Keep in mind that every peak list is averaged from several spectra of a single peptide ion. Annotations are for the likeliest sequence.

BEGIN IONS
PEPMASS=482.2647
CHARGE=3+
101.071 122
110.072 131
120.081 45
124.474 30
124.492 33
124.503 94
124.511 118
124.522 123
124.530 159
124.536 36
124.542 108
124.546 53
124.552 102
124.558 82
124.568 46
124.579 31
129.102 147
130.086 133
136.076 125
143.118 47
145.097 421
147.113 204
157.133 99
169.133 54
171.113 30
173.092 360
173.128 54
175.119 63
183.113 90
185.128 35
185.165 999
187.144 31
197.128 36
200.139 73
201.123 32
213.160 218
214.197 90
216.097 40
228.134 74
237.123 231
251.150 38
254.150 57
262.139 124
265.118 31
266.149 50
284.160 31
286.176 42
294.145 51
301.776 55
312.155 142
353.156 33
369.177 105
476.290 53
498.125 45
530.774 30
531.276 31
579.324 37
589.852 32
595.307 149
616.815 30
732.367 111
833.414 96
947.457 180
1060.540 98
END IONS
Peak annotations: 147.113 y1 +K | 262.139 y2 +D | 595.307 y5 +IGY | 732.367 y6 +H | 833.414 y7 +T | 947.457 y8 +N | 1060.540 y9 +L | 530.774 y9^2 | 616.815 y11^2 +TA | 213.160 b2 +LV | 129.102 y1-18 | 130.086 y1-17 | 185.165 a2 | 286.176 internal TAL | 353.156 internal NTH | 110.072 imm H | 136.076 imm Y | 531.276 y9^2 M+1
Ranked matches:
  LVTALNTHIGYDK: 0.99
Elemental formula: C65H105N17O20
Calculated mass: 1443.7722 Da
Share of listed intensity explained: 43%
Backbone bonds with an ion: 8 of 12
Protein match: Fumarate hydratase class II (fumC, P05042)
Species: Escherichia coli

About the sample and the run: Taxonomy: Escherichia coli. Acquired with HCD fragmentation.